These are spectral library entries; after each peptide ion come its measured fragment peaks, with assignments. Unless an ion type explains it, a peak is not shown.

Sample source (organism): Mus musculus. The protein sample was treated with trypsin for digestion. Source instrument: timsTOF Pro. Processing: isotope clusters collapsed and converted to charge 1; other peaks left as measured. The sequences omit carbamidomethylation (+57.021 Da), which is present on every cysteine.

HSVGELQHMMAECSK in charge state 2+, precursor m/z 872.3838
376.187 : 43 <b7++> / 394.173 : 32 <y3>
435.712 : 69 <b8-H2O++> / 523.212 : 84 <y4>
595.316 : 69 <a6> / 623.309 : 124 <b6>
675.789 : 46 <b12++> / 702.303 : 75 <y12-NH3++>
707.284 : 34 <y6-H2O> / 725.301 : 91 <y6>
751.370 : 34 <b7> / 760.336 : 56 <y13++>
863.395 : 165 <p-H2O++> / 993.403 : 110 <y8>
1234.534 : 36 <y10> / 1606.718 : 40 <y14>
1743.763 : 999 <p>
Match probability: 0.99

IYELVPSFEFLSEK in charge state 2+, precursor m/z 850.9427
277.152 : 86 <b2> / 342.202 : 95 <int. ELV>
363.181 : 59 <y3> / 378.198 : 49 <a3>
406.194 : 999 <b3> / 491.285 : 83 <a4>
505.264 : 432 <int. YELV> / 519.280 : 844 <b4>
590.352 : 153 <a5> / 608.268 : 42 <int. PSFEF>
618.344 : 222 <b5> / 623.337 : 130 <y5>
721.350 : 68 <int. PSFEFL> / 986.488 : 126 <y8>
1065.524 : 82 <y9-H2O> / 1083.531 : 141 <y9>
1182.602 : 488 <y10> / 1295.682 : 146 <y11>
1425.733 : 54 <b12>
Match probability: 0.99

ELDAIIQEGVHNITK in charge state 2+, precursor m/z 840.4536
229.119 : 144 <int. LD> / 340.150 : 47 <b3-H2O>
358.157 : 221 <b3> / 411.187 : 350 <b4-H2O>
413.237 : 147 <int. LDAI> / 429.198 : 897 <b4>
475.285 : 213 <y4> / 504.753 : 211 <y9-NH3++>
524.272 : 191 <b5-H2O> / 542.280 : 276 <b5>
711.405 : 119 <y6> / 768.442 : 551 <y7>
879.461 : 80 <y8-H2O> / 897.465 : 122 <y8>
912.467 : 71 <b8> / 1008.505 : 122 <y9-NH3>
1025.550 : 457 <y9> / 1138.626 : 999 <y10>
Match probability: 0.99